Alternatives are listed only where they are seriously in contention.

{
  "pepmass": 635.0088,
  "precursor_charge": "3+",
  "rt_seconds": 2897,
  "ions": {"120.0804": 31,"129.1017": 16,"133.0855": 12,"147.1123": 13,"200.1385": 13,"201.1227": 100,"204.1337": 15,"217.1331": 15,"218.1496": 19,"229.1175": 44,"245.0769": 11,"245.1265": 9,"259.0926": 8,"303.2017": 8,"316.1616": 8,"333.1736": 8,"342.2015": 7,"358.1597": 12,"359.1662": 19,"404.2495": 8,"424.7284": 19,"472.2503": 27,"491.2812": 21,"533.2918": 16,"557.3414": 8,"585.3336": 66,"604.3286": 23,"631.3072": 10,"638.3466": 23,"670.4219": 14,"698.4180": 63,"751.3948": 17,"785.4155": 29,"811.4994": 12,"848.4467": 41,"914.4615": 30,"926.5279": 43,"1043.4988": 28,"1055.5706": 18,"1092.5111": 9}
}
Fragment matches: y1 147.11 | y2 218.15 | y3 333.17 | y5 533.29 | y6 604.33 | y7 751.39 | y8 848.45 | y8++ 424.73 | y10 1092.51 | b3 359.17 | b4 472.25 | b5 585.33 | b6 698.42 | b7 811.50 | b8 926.53 | b9 1055.57 | y1-H2O 129.10 | y2-H2O 200.14 | y2-NH3 201.12 | a5 557.34 | a6 670.42 | int PF-CO 217.13 | int DI 229.12 | int DE 245.08 | int PF 245.13 | int DII 342.20 | int LDE 358.16 | int PFASLD 631.31 | imm F 120.08
Top candidate: RSDIILLDEPFASLDAK
Posterior probability: 0.99
Could also be: -
Modifications: none
Chemical formula: C85H139N21O28
Theoretical neutral mass: 1902.0098 Da
Precursor error: -2.8 ppm
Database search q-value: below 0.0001
Stretches of unproven order: R1-D3, S13-L14

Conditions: Proteolysis was carried out with trypsin. Instrument: Orbitrap Exploris 480, HCD.